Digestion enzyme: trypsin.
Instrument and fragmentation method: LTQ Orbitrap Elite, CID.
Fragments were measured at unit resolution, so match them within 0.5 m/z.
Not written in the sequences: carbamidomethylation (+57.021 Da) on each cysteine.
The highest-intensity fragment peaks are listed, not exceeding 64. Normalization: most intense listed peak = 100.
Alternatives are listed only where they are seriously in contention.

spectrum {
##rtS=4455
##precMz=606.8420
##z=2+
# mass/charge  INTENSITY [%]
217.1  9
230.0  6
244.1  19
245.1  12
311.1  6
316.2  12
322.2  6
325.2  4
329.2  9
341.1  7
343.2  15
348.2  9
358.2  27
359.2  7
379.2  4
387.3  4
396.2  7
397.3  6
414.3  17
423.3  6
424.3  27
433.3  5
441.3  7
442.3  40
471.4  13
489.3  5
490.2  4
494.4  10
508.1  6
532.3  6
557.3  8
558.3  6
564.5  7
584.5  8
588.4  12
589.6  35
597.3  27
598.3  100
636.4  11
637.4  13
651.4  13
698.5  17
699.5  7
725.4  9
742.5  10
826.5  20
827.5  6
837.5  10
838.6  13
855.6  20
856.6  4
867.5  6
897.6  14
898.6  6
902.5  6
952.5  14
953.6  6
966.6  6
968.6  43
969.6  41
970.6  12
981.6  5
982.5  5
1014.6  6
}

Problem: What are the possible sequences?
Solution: MLAAQNILNPK - almost certain, 99%

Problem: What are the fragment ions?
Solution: 244.1 = y2 +PK; 358.2 = y3 +N; 471.4 = y4 +L; 584.5 = y5 +I; 698.5 = y6 +N; 826.5 = y7 +Q; 897.6 = y8 +A; 968.6 = y9 +A; 316.2 = b3 +MLA; 387.3 = b4 +A; 742.5 = b7 +QNI; 855.6 = b8 +L; 725.4 = b7-NH3; 837.5 = b8-H2O; 838.6 = b8-NH3; 952.5 = b9-NH3; 217.1 = a2; 598.3 = parent-H2O^2; 699.5 = y6 isotope; 856.6 = b8 isotope; 898.6 = y8 isotope; 953.6 = b9-NH3 isotope

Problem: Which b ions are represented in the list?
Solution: b3, b4, b7 and b8.

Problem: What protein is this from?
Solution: DNA-directed RNA polymerase subunit beta' (rpoC, A0A7V9Z9X7), residues 473 to 483.

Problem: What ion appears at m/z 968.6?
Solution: The peak at m/z 968.6 is the ion y9, which here means the last 9 residues (AAQNILNPK), charge 1+.

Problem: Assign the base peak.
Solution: m/z 598.3 represents parent-H2O^2, namely the whole peptide after loss of water.